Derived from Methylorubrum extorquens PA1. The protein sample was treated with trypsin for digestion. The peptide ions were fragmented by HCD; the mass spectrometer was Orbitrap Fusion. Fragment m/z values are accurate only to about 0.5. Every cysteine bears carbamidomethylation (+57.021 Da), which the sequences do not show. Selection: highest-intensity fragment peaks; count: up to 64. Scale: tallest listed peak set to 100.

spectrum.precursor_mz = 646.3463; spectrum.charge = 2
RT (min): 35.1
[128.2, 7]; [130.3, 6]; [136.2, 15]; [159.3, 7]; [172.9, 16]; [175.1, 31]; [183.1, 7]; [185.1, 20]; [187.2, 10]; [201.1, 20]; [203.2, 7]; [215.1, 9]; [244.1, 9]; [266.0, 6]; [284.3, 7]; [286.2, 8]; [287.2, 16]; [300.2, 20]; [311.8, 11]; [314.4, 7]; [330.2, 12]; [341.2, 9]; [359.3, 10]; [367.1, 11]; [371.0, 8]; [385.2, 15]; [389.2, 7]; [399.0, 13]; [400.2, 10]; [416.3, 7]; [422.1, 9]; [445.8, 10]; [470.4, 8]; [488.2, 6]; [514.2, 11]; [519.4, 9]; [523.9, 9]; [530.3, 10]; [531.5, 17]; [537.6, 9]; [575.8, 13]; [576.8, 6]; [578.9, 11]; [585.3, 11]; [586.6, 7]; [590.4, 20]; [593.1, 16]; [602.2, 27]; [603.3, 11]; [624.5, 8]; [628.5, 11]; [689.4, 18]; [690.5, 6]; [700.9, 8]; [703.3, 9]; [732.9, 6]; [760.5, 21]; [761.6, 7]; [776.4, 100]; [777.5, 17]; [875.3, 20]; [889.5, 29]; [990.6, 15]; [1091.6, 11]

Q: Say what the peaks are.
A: 776.4 -> y7; 175.1 -> y1; 889.5 -> y8; 602.2 -> y5; 201.1 -> b2; 689.4 -> y6; 777.5 -> y7 M+1; 385.2 -> b4-18; 990.6 -> y9; 585.3 -> b6-18 or y5-17; 1091.6 -> y10; 286.2 -> y2-17; 183.1 -> b2-18; 416.3 -> y3; 284.3 -> b3-18

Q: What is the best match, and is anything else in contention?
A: VTTTLSSGELQR
Match probability: 0.99